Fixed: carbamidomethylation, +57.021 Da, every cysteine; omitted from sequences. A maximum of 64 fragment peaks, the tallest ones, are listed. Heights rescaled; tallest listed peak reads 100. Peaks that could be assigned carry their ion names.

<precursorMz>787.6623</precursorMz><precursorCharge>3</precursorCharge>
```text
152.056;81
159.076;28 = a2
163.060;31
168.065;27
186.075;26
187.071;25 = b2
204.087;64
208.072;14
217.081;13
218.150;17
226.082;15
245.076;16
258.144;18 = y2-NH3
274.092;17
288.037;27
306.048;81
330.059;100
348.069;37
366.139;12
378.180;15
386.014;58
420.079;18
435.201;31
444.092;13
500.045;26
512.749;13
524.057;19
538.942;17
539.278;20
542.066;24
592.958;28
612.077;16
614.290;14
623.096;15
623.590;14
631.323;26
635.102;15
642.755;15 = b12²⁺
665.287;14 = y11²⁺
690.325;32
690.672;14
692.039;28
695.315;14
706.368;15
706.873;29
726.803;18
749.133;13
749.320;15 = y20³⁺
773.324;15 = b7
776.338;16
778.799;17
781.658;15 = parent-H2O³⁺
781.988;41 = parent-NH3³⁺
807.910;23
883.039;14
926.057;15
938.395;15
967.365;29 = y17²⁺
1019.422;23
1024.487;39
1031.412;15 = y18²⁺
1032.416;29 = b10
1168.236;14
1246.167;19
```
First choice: DALKDDDSGDHDQNEENSTQK
Match confidence: moderate
Measured neutral mass: 2359.965 Da

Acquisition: Cleaved with trypsin. MS2 fragmentation method: HCD.